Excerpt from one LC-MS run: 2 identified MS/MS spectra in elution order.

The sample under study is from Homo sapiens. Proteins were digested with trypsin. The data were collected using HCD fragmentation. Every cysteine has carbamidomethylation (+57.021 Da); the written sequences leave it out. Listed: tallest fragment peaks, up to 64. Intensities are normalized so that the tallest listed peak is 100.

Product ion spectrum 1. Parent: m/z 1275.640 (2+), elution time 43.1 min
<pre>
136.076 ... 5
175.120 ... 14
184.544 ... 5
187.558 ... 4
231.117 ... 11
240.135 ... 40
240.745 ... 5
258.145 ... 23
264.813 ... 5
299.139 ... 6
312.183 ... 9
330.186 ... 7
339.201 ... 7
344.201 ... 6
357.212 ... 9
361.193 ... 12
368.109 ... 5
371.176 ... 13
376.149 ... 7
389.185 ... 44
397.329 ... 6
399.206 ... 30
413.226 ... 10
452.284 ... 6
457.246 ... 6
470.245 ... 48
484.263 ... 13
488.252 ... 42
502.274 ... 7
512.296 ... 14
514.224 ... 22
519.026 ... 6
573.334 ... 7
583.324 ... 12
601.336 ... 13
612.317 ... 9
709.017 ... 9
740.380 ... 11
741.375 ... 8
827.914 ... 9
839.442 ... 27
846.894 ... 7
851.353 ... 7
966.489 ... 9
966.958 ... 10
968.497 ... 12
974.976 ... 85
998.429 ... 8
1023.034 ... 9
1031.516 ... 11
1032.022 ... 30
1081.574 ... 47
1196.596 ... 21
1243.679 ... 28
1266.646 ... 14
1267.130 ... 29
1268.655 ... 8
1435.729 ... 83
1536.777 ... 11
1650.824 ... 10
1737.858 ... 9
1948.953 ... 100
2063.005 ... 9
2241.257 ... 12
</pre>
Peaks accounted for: 175.12 y1 +R | 312.18 y2 +H | 413.23 y3 +T | 484.26 y4 +A | 612.32 y5 +Q | 740.38 y6 +Q | 839.44 y7 +V | 968.50 y8 +E | 1081.57 y9 +L | 1196.60 y10 +D | 1435.73 y13 +PAA | 1536.78 y14 +T | 1650.82 y15 +N | 1737.86 y16 +S | 1948.95 y18 +PN | 974.98 y18²⁺ | 1031.52 y19²⁺ +L | 258.15 b3 +ASV | 389.19 b4 +M | 488.25 b5 +V | 601.34 b6 +L | 240.14 b3-H2O | 371.18 b4-H2O | 470.25 b5-H2O | 583.32 b6-H2O | 361.19 a4 | 1266.65 p-NH3²⁺ | 231.12 VM internal | 330.19 VMV internal | 344.20 MVL internal | 514.22 PNSNT internal | 1032.02 y19²⁺+i
ID: ASVMVLPNSNTPAADLEVQQATHR at M+1 (prob. 0.90)
Chemical formula: C107H177N33O37S
Share of listed intensity explained: 73%
Protein match: Ataxin-1 (ATXN1, P54253)

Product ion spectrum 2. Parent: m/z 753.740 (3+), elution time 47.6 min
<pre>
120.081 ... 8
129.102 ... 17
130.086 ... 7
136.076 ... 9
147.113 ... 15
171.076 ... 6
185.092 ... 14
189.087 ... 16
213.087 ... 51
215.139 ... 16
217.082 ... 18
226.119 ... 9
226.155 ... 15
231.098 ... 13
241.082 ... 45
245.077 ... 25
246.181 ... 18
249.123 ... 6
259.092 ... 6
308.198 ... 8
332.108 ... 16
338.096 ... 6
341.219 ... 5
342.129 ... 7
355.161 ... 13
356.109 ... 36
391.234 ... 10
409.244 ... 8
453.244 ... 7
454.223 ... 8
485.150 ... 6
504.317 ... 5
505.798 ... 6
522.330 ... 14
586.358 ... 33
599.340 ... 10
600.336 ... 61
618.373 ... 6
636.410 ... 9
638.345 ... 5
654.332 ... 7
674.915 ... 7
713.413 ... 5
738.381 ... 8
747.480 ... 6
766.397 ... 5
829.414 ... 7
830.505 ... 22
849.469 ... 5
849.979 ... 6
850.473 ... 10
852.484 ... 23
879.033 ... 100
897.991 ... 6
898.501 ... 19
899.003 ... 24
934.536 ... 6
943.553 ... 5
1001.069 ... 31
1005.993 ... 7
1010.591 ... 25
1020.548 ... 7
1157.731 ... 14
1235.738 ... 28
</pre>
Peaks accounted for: 147.11 y1 +K | 246.18 y2 +V | 600.34 y5 +PQE | 713.41 y6 +I | 1010.59 y9 +PSL | 505.80 y9²⁺ | 1235.74 y11 +PK | 618.37 y11²⁺ | 674.92 y12²⁺ +L | 830.51 y15²⁺ +PLT | 879.03 y16²⁺ +P | 943.55 y17²⁺ +E | 1001.07 y18²⁺ +D | 259.09 b2 +[Acetyl]-SE | 129.10 y1-H2O | 130.09 y1-NH3 | 241.08 b2-H2O | 356.11 b3-H2O | 485.15 b4-H2O | 231.10 a2 | 185.09 PS internal | 215.14 LT internal | 217.08 ED-CO internal | 226.12 PQ internal | 226.16 PK internal | 245.08 ED internal | 308.20 PPL internal | 342.13 DEP internal | 355.16 PQE internal | 409.24 PPLT internal | 522.33 PPLTL internal | 636.41 PKPSLI internal
ID: [Acetyl]-SEDEPPLTLPKPSLIPQEVK (prob. 0.99)
Chemical formula: C102H167N23O34
Share of listed intensity explained: 63%
Protein match: Ataxin-1 (ATXN1, P54253)